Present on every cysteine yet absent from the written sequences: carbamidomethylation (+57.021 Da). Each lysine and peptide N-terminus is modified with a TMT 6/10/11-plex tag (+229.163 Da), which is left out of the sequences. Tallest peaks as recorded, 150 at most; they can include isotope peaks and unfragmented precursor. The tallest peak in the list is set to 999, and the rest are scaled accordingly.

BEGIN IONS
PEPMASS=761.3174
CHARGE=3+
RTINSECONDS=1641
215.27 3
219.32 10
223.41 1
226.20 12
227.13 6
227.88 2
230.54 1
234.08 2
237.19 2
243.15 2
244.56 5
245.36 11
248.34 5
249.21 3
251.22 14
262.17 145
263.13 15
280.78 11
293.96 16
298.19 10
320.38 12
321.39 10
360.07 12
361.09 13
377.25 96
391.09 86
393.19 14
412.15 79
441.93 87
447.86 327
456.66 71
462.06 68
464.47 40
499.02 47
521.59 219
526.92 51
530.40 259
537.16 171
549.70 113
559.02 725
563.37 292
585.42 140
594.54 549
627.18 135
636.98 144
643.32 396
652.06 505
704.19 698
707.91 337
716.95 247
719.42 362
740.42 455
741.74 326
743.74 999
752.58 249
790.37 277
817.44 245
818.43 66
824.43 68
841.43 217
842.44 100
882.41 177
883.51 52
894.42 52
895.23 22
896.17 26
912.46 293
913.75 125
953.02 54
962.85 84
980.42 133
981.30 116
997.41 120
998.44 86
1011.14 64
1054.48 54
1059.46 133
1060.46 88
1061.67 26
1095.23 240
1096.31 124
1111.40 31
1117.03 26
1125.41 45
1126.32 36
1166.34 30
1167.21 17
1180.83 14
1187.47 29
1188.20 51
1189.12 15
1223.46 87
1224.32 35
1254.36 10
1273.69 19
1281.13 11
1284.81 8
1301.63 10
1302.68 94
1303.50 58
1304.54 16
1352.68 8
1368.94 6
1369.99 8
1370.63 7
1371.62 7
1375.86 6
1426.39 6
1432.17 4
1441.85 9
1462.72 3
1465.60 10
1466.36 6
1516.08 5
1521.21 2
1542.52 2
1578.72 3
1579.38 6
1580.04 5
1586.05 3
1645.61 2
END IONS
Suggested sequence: M[Oxidation]SYLTAM[Oxidation]GADYLS[Phospho]CDSR (secure)
Modifications: oxidation on M1, oxidation on M7 and phosphorylation on S13; Elemental formula: C88[13C]4H146N22[15N]O36PS3; Calculated monoisotopic mass: 2280.9305 Da; Precursor mass error: -0.1 ppm; Share of listed intensity explained: 63%; Bonds covered: 13 of 16; Organism: Homo sapiens; Order taken from the database: M1-Y3, C14-D15
Annotation:
262.17 → y2
377.25 → y3 or b1
441.93 → y7-H3PO4 2+
530.40 → b7 2+
537.16 → y4
549.70 → b8-H2O 2+
559.02 → b8 2+
563.37 → y10-H3PO4 2+
585.42 → b9-H2O 2+
594.54 → b9 2+
627.18 → b3
636.98 → y11-H3PO4 2+
652.06 → b10 2+
704.19 → y5
719.42 → y6-H3PO4
740.42 → b4
790.37 → b12 2+
817.44 → y6
818.43 → y6 M+1
841.43 → b5
842.44 → b5 M+1
882.41 → y7-H3PO4
883.51 → y7-H3PO4 M+1
894.42 → b6-H2O
895.23 → b6-H2O M+1
912.46 → b6
980.42 → y7
997.41 → y8-H3PO4
998.44 → y8-H3PO4 M+1
1011.14 → b15 2+
1054.48 → b16 2+
1059.46 → b7
1060.46 → b7 M+1
1095.23 → y8
1096.31 → y8 M+1
1125.41 → y10-H3PO4
1126.32 → y10-H3PO4 M+1
1166.34 → y9
1167.21 → y9 M+1
1187.47 → b9
1223.46 → y10
1224.32 → y10 M+1
1302.68 → b10
1303.50 → b10 M+1

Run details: organism=Homo sapiens. Sample details: strain: ALL-5 primary acute lymphoblastic leukemia cells; material: cells (G1 phase, elutriated); health: acute lymphoblastic leukemia; medium: Iscove's Modified Dulbecco's Medium with supplements; extract: phosphopeptide enriched (TiO2 and Fe-NTA). Proteolysis was carried out with trypsin. Instrument: Orbitrap Fusion Lumos. Fragment m/z values are accurate only to about 0.5.